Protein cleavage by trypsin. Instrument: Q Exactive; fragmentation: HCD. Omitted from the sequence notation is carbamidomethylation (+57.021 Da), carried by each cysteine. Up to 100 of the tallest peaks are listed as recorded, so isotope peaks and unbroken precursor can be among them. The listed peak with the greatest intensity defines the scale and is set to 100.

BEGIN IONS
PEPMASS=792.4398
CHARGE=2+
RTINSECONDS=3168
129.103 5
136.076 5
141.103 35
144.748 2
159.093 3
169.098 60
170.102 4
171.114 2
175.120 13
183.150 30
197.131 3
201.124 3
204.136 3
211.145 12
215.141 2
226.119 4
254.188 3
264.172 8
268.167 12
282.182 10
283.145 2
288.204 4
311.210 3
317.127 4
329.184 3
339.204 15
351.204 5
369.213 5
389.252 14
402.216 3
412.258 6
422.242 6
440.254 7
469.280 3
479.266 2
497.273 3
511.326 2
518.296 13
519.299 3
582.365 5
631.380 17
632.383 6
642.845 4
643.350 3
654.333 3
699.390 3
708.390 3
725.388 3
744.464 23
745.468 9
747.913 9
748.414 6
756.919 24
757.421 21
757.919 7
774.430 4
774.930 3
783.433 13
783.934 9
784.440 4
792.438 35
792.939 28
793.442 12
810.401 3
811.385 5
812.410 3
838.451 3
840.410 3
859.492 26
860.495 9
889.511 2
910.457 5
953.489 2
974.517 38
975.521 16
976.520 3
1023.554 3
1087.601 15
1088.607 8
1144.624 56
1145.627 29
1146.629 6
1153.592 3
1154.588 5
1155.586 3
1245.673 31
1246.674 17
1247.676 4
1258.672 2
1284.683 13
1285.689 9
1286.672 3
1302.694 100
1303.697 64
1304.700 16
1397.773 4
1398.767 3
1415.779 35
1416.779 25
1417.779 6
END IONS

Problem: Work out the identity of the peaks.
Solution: 175.120 y1 +R | 288.204 y2 +I | 389.252 y3 +T | 518.296 y4 +E | 631.380 y5 +L | 744.464 y6 +I | 859.492 y7 +D | 974.517 y8 +D | 1087.601 y9 +L | 1144.624 y10 +G | 1245.673 y11 +T | 1302.694 y12 +G | 1415.779 y13 +I | 708.390 y13++ | 756.919 y14++ +P | 169.098 b2 +AP | 282.182 b3 +I | 339.204 b4 +G | 440.254 b5 +T | 497.273 b6 +G | 725.388 b8 +LD | 840.410 b9 +D | 953.489 b10 +I | 1284.683 y12-H2O | 642.845 y12-H2O++ | 1397.773 y13-H2O | 699.390 y13-H2O++ | 747.913 y14-H2O++ | 264.172 b3-H2O | 422.242 b5-H2O | 479.266 b6-H2O | 141.103 a2 | 254.188 a3 | 311.210 a4 | 412.258 a5 | 469.280 a6 | 783.433 precursor-H2O++ | 792.438 precursor++ | 171.114 IG internal | 183.150 PI-CO internal | 197.131 TI-H2O internal | 211.145 PI internal | 215.141 TI internal | 268.167 PIG internal | 329.184 IGTG internal | 369.213 PIGT internal | 170.102 b2 M+1 | 519.299 y4 M+1 | 632.383 y5 M+1 | 643.350 y12-H2O++ M+1 | 745.468 y6 M+1 | 748.414 y14-H2O++ M+1 | 757.421 y14++ M+1 | 757.919 y14++ M+2 | 783.934 precursor-H2O++ M+1 | 784.440 precursor-H2O++ M+2 | 792.939 precursor++ M+1 | 793.442 precursor++ M+2 | 860.495 y7 M+1 | 975.521 y8 M+1 | 976.520 y8 M+2 | 1088.607 y9 M+1 | 1145.627 y10 M+1 | 1146.629 y10 M+2 | 1246.674 y11 M+1 | 1247.676 y11 M+2 | 1285.689 y12-H2O M+1 | 1303.697 y12 M+1 | 1304.700 y12 M+2 | 1398.767 y13-H2O M+1 | 1416.779 y13 M+1 | 1417.779 y13 M+2

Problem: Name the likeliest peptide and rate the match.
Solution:
1) APIGTGLDDILETIR, 0.99

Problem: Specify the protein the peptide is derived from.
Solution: Phakinin (BFSP2, Q13515), residues 262 to 276.

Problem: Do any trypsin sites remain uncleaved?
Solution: The peptide contains none.

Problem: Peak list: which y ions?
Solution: y1, y2, y3, y4, y5, y6, y7, y8, y9, y10, y11, y12, y13 and y14.

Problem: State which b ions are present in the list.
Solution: b2, b3, b4, b5, b6, b8, b9 and b10.